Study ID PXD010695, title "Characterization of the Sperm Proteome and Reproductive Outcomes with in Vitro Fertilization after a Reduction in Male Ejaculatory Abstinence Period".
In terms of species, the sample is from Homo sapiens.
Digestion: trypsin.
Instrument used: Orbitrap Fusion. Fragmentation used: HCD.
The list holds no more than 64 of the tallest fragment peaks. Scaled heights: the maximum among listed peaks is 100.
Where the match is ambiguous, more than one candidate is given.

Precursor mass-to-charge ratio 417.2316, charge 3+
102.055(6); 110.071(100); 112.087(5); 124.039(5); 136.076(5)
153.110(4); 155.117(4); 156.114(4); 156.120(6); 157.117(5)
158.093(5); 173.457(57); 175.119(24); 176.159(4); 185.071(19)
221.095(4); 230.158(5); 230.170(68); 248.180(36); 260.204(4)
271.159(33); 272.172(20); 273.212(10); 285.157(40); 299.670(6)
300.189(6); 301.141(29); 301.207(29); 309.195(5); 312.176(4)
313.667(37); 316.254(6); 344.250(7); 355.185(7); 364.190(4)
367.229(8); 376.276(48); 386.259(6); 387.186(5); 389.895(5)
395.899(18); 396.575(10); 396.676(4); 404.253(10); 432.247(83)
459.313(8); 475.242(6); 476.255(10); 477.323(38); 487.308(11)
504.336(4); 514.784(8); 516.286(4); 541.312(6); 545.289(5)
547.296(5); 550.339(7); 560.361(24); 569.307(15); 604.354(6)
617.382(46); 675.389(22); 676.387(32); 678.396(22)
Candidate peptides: {"(tmt)-AMHGM(ox)TK(tmt)": "99%"}
PTMs: a TMT 6/10/11-plex tag on the N-terminus, oxidation on M5 and a TMT 6/10/11-plex tag on K7
Monoisotopic mass: 1248.6724 Da
Explained intensity: 55%
Bond coverage: 6 of 6
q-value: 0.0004
Protein match: Probable bifunctional dTTP/UTP pyrophosphatase/methyltransferase protein (ASMTL, O95671)
Protein positions: 431-437
Residues whose order the peaks leave open: none
Assignments:
- y(1), 376.276
- y(2), 477.323
- y(6) 2+, 475.242
- b(1), 301.207
- b(2), 432.247
- b(3), 569.307
- b(3) 2+, 285.157
- b(4) 2+, 313.667
- b(5) 2+, 387.186
- y(2)-H2O, 459.313
- y(2)-H2O 2+, 230.158
- y(3)-CH4SO, 560.361
- y(4)-CH4SO, 617.382
- a(1), 273.212
- a(2), 404.253
- a(3), 541.312
- p-CH4SO 3+, 395.899
- H immonium, 110.071
- cleaved tag, 230.170